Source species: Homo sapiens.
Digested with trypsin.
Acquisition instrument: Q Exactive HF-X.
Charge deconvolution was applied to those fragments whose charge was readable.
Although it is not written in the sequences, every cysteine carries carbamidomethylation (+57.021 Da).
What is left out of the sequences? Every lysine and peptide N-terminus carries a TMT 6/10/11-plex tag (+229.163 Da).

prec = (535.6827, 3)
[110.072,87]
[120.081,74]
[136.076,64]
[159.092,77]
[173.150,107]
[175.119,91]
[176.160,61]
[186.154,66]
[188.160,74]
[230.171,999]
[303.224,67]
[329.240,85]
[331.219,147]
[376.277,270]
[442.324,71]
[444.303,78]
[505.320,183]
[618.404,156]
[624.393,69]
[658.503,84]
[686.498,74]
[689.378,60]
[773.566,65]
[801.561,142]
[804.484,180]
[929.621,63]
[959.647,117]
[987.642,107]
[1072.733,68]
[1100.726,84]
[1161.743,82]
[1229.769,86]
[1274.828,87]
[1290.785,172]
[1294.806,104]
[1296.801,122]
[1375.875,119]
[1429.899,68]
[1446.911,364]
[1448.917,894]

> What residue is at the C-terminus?
K = lysine.

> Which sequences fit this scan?
TLKWLEK
Confidence in the match: confident

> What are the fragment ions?
230.171 is intact tag, 376.277 is y1, 505.320 is y2, 804.484 is y4, 618.404 is y3, 331.219 is b1, 801.561 is b3, 959.647 is a4, 987.642 is b4, 1274.828 is y6, 1229.769 is b6, 1100.726 is b5, 1161.743 is y5, 444.303 is b2, 159.092 is immonium W, 1072.733 is a5, 303.224 is a1, 773.566 is a3

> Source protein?
Ribonuclease H2 subunit B (RNASEH2B, Q5TBB1), residues 163 to 169.

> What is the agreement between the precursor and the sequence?
The deviation from the calculated m/z of 535.6829 is -0.5 ppm.

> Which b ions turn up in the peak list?
b1, b2, b3, b4, b5 and b6.